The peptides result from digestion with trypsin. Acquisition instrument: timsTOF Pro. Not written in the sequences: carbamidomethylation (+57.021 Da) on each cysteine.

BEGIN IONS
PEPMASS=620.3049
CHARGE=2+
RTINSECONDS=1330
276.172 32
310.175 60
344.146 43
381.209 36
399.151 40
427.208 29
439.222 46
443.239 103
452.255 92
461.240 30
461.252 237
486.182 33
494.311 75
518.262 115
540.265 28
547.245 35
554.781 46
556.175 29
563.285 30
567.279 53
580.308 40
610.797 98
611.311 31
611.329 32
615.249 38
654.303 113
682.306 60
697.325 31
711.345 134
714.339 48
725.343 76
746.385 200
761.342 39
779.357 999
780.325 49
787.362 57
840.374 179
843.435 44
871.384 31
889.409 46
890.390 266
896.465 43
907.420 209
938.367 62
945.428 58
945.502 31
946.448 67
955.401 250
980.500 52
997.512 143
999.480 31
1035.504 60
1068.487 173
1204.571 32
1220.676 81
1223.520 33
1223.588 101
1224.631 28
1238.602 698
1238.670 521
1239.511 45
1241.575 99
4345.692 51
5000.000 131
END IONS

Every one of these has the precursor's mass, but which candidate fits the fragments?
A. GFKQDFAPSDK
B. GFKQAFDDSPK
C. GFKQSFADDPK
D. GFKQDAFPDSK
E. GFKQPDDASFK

Which one? E, GFKQPDDASFK.

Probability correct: 99%
Marked peaks: 276.17: y2-H2O; 381.21: y3; 399.15: PDDA internal; 443.24: b4-H2O; 452.26: y4; 461.25: b4; 486.18: PDDAS internal; 518.26: y9++; 547.25: b10++; 567.28: y5; 611.31: precursor-H2O++; 682.31: y6; 761.34: y7-H2O; 779.36: y7; 889.41: y8-H2O; 890.39: y8-NH3; 907.42: y8; 1035.50: y9